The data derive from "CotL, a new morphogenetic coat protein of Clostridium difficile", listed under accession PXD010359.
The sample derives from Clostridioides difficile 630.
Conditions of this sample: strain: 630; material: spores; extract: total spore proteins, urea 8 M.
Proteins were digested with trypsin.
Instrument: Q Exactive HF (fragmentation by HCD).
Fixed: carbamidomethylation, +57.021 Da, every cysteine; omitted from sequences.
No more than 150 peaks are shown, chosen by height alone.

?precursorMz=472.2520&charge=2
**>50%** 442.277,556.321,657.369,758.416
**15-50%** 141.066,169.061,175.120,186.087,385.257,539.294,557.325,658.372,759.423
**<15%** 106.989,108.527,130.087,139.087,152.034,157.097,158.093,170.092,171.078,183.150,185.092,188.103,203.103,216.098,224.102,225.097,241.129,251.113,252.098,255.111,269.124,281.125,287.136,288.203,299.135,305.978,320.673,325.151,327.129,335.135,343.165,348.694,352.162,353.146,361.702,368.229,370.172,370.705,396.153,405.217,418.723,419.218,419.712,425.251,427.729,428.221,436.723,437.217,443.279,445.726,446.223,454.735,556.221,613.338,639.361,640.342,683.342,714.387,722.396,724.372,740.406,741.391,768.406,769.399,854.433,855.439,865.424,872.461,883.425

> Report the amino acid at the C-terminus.
The residue is arginine (R).

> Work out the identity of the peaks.
* 175.120 = y1
* 288.203 = y2
* 385.257 = y3
* 442.277 = y4
* 556.321 = y5
* 657.369 = y6
* 758.416 = y7
* 872.461 = y8
* 186.087 = b2
* 287.136 = b3
* 368.229 = y3-NH3
* 425.251 = y4-NH3
* 539.294 = y5-NH3
* 639.361 = y6-H2O
* 640.342 = y6-NH3
* 320.673 = y6-NH3^2+
* 740.406 = y7-H2O
* 741.391 = y7-NH3
* 370.705 = y7-H2O^2+
* 855.439 = y8-NH3
* 427.729 = y8-H2O^2+
* 428.221 = y8-NH3^2+
* 169.061 = b2-NH3
* 269.124 = b3-H2O
* 370.172 = b4-H2O
* 158.093 = a2
* 185.092 = internal TT-H2O
* 188.103 = internal NT-CO
* 203.103 = internal TT
* 216.098 = internal NT
* 443.279 = y4 13C
* 557.325 = y5 13C
* 658.372 = y6 13C
* 759.423 = y7 13C

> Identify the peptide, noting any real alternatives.
ANTTNGPIR - almost certain, 99%

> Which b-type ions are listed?
b2 and b3.

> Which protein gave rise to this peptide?
Peroxiredoxin (cotE, Q18BV5), residues 19 to 27.

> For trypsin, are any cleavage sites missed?
No missed cleavages.